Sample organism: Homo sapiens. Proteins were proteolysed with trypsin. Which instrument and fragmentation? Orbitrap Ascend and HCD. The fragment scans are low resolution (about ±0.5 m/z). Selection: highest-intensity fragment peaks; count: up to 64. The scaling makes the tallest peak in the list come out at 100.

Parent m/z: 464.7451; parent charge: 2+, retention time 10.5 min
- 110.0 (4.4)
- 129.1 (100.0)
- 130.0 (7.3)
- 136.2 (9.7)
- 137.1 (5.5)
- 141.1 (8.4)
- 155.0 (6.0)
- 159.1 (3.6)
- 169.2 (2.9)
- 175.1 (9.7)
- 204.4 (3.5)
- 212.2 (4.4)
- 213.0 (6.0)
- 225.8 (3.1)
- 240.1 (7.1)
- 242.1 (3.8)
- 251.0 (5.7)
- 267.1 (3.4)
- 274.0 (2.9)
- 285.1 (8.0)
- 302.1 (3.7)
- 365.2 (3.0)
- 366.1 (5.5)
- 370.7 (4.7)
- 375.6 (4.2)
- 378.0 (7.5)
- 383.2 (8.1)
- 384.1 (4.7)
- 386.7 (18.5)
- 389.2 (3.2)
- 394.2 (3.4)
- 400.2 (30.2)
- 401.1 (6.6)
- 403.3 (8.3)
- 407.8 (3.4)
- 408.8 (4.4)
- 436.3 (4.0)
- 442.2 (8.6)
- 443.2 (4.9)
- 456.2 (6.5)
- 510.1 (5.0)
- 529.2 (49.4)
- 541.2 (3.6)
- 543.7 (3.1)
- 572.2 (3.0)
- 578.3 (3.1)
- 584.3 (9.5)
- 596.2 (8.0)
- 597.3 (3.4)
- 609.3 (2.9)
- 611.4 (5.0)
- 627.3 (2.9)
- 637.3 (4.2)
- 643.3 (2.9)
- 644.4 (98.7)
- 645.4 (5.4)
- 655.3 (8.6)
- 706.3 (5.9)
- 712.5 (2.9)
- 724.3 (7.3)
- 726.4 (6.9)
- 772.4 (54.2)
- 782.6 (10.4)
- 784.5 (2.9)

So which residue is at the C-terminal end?
Arginine (R)

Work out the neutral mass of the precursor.
(m/z − 1.00728) × 2 = 927.476 Da.

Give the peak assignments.
129.1 (a1), 175.1 (y1), 267.1 (b2-H2O), 383.2 (b3-NH3 or y3-NH3), 386.7 (y6^2), 400.2 (y3 or b3), 529.2 (y4), 609.3 (b5-NH3), 644.4 (y5), 645.4 (y5 M+1), 772.4 (y6)

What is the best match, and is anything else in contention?
(+57.02)-VKDEPQR (confidence 85%)

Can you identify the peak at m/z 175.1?
m/z 175.1 represents y1, namely the last residue (R), charge 1+.